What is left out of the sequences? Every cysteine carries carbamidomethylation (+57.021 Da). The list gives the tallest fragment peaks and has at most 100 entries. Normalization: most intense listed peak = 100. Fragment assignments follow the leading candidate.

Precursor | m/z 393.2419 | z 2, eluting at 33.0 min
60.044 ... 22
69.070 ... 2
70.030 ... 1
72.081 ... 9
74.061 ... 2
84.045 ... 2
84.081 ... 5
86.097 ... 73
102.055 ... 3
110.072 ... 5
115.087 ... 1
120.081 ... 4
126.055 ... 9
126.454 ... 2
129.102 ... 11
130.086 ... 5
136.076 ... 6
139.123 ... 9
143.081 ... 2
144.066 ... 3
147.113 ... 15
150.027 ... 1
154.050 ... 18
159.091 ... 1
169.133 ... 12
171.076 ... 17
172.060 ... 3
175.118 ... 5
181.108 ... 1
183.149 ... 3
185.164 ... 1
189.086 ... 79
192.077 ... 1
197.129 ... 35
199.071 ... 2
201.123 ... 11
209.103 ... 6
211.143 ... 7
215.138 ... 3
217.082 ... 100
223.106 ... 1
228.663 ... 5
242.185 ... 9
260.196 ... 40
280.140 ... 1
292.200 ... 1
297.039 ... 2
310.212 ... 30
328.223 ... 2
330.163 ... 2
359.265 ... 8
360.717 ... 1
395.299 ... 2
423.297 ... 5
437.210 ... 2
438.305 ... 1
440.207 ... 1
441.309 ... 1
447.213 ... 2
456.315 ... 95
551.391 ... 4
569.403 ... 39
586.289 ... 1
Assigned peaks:
y1 +K 147.113
y2 +L 260.196
y3 +V 359.265
y4 +P 456.315
y4²⁺ 228.663
y5 +I 569.403
b2 +SE 217.082
b3 +I 330.163
y1-H2O 129.102
y1-NH3 130.086
y2-H2O 242.185
y4-H2O 438.305
b2-H2O 199.071
a1 60.044
a2 189.086
PV-CO internal 169.133
IP-CO internal 183.149
PV internal 197.129
IP internal 211.143
IPV internal 310.212
IPVL internal 423.297
immonium V 72.081
immonium E-H2O 84.045
immonium K-NH3 84.081
immonium L/I 86.097
immonium E 102.055
Matches: {"SEIPVLK": "99%"}
Modified residues: none
Elemental formula: C36H64N8O11
Theoretical neutral mass: 784.4695 Da
Precursor mass error: -0.3 ppm
Share of listed intensity explained: 82%
Protein: diacylglycerol O-acyltransferase (SMACR_04324, A0A8S9A6D7)
Taxon: Sordaria macrospora
Order taken from the database: S1-E2

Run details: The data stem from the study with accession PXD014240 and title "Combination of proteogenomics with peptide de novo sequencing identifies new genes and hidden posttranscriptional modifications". Derived from Sordaria macrospora. Conditions of this sample: strain: R19027 (wild type); genotype: wild type; genome: PRJNA391581; material: mycelium; time: 7 days; medium: BMM liquid medium; method: trypsin digestion, pH 8. The proteins had been digested by trypsin.